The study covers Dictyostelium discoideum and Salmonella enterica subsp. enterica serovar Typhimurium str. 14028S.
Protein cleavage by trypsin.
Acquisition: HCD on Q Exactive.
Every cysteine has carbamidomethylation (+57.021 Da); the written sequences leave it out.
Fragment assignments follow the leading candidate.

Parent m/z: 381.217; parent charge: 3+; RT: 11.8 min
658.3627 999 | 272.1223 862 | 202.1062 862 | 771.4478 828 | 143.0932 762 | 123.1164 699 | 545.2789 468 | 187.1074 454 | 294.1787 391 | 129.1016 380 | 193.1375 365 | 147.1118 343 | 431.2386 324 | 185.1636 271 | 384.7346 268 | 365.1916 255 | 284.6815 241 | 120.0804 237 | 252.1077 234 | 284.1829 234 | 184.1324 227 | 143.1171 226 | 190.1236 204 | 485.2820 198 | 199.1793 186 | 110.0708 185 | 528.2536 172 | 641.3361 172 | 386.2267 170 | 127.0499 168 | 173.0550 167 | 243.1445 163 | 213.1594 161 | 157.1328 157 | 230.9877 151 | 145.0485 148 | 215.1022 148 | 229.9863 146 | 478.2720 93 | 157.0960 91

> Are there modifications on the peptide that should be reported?
None.

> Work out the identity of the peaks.
110.07 -> Imm-H; 120.08 -> Imm-F; 129.10 -> a2; 147.11 -> y1; 157.10 -> b2; 173.06 -> internal-GD; 185.16 -> internal-VL-CO; 187.11 -> internal-DV-CO; 213.16 -> internal-VL; 215.10 -> internal-DV; 252.11 -> internal-NH; 272.12 -> b3; 294.18 -> y2; 365.19 -> internal-LNH; 386.23 -> y6++; 431.24 -> y3; 478.27 -> internal-LLNH; 528.25 -> y4-NH3; 545.28 -> y4; 641.34 -> y5-NH3; 658.36 -> y5; 771.45 -> y6

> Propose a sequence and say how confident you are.
VGDVLLNHFK
Chance of being right: 0.99
Could also be: none

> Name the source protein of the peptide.
Regulator of chromosome condensation domain-containing protein (DDB_G0269934, Q55CR5, Dictyostelium discoideum), residues 1168 to 1177.

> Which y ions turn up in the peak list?
y1, y2, y3, y4, y5 and y6.

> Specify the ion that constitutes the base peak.
m/z 658.3627 = y5; the last 5 residues (LNHFK), charge 1+.

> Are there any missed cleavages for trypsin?
No, none.